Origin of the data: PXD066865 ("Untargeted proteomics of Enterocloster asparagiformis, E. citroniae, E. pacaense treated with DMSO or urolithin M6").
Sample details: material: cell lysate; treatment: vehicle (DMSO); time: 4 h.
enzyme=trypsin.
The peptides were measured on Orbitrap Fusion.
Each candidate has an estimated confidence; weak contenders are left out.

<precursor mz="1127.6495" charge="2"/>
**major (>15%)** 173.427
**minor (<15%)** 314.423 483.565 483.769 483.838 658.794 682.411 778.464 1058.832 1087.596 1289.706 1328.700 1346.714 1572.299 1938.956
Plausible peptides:
  VLNILELLGTTPSGLSLSDIAK, probability 60%
  another sequence or form, probability 40%
Neutral mass: 2253.284 Da
Fragment matches: y(11) 1087.596, y(14) 1346.714, y(14)-H2O 1328.700, b(6) 682.411, y(13) 1289.706, b(7)-NH3 778.464